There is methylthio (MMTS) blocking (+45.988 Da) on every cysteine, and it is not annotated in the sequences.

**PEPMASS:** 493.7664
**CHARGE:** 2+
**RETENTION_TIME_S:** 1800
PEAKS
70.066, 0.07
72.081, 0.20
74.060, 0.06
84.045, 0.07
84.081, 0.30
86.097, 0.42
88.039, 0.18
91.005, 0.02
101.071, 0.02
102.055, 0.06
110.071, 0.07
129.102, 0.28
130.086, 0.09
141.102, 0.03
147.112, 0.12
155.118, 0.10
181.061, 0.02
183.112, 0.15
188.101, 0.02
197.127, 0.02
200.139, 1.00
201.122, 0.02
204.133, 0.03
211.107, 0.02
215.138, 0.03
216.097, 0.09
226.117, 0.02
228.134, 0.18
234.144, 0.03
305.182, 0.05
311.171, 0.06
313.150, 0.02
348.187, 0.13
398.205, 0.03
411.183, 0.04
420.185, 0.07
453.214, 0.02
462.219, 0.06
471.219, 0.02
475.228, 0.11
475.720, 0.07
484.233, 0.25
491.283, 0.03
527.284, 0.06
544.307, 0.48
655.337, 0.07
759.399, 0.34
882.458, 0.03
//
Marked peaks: y1 +K at 147.112, y2 +S at 234.144, y3 +N at 348.187, y5 +PV at 544.307, y7 +SQ at 759.399, b2 +NI at 228.134, y1-H2O at 129.102, y1-NH3 at 130.086, y5-NH3 at 527.284, y6-NH3 at 655.337, b2-NH3 at 211.107, a2 at 200.139, internal-IS-H2O at 183.112, internal-SQ-CO at 188.101, internal-PV at 197.127, internal-IS at 201.122, internal-SQ at 216.097, internal-QP at 226.117, internal-PVN at 311.171, internal-SQP at 313.150, internal-PVNS at 398.205, imm(P) at 70.066, imm(V) at 72.081, imm(Q-NH3) at 84.045, imm(K-NH3) at 84.081, imm(L/I) at 86.097, imm(Q) at 101.071
ID: NISQPVNSK, 99%
Modified residues: none | Elemental formula: C41H71N13O15 | Calculated mass: 985.5193 Da | Precursor mass error: -1.0 ppm | Share of listed intensity explained: 76% | Protein match: Probable serine/threonine-protein kinase HSL1 (HSL1, P34244) | Protein positions: 897-905 | Organism: Saccharomyces cerevisiae | Precursor neutral mass: 985.518 Da

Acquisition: Sampled organism(s): Saccharomyces cerevisiae. Sample conditions: material: whole cell lysate, affinity pulldown eluate; medium: YPD; time: mid-exponential phase. The peptides come from proteins digested with trypsin. Spectra were acquired on Q Exactive.